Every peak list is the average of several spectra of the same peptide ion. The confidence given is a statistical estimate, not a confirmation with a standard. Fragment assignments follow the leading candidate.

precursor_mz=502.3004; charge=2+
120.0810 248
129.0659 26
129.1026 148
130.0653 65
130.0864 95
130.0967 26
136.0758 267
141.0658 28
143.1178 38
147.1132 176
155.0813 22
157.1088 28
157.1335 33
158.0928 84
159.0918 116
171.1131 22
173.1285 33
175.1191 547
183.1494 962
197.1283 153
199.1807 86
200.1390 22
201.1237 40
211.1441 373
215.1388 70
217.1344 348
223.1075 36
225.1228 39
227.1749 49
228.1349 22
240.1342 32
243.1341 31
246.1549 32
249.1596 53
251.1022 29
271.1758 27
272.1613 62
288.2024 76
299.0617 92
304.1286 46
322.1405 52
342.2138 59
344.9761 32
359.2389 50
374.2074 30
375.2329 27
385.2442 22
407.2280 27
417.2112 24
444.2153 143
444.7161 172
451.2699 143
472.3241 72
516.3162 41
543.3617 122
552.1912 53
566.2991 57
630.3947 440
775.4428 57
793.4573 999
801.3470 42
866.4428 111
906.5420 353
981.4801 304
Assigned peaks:
y1	175.1191
y2	246.1549
y3	359.2389
y4	472.3241
y5	543.3617
y6	630.3947
y7	793.4573
y8	906.5420
b2	211.1441
b3	374.2074
y1-H2O	157.1088
y1-NH3	158.0928
y3-NH3	342.2138
y7-H2O	775.4428
a2	183.1494
int IL-CO	199.1807
int YS-CO	223.1075
int IL	227.1749
int YS	251.1022
int SAI	272.1613
int YSA-H2O	304.1286
int YSA	322.1405
int SAIL	385.2442
immonium Y	136.0758
Candidate: PLYSAILAR
Assignment confidence: 0.99
Not ruled out: none found
PTMs: none
Formula: C47H78N12O12
Cleavages seen: 8 of 8
Order not fixed by the main ion series: none

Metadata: The sample was sourced from Escherichia coli. The method of fragmentation was HCD.